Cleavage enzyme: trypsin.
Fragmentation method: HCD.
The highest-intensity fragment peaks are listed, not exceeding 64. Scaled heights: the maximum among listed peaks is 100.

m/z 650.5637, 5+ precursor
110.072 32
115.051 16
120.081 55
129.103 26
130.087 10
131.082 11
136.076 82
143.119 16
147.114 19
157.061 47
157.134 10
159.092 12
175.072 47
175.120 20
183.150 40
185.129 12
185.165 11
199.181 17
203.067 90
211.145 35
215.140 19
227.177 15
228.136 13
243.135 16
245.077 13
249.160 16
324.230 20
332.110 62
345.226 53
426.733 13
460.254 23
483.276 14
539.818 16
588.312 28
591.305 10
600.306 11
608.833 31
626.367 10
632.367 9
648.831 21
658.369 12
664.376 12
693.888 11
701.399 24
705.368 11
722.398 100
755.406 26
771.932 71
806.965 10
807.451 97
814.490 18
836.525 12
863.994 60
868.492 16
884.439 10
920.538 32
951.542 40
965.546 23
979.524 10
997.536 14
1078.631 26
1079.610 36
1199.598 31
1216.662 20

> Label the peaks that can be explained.
imm. H at 110.072, int. LA-CO at 157.134, a2 at 175.072, y1 at 175.120, int. IP-CO at 183.150, int. LA at 185.129, int. IL-CO at 199.181, b2 at 203.067, int. IP at 211.145, int. EL-CO at 215.140, int. IL at 227.177, int. AVG at 228.136, int. EL at 243.135, int. DE at 245.077, int. IPI at 324.230, b3 at 332.110, y3 at 345.226, y4 at 460.254, y5 at 588.312, b11++ at 600.306, y10++ at 608.833, b12++ at 648.831, y11++ at 658.369, y12++ at 693.888, y6 at 701.399, b13++ at 705.368, y13++ at 722.398, y14++ at 771.932, y15++ at 807.451, y7 at 814.490, y16++ at 863.994, y17++ at 920.538, y8 at 951.542, y9 at 1079.610, b11 at 1199.598, y10 at 1216.662

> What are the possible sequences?
SDELEATRPSIPILLAVGAVHQHLIQN[+0.9840]GLR, very strong, 99%

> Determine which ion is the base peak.
The peak at m/z 722.398 is the ion y13++, which here means the last 13 residues (GAVHQHLIQNGLR), charge 2+.

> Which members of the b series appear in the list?
b2, b3, b11, b12 and b13.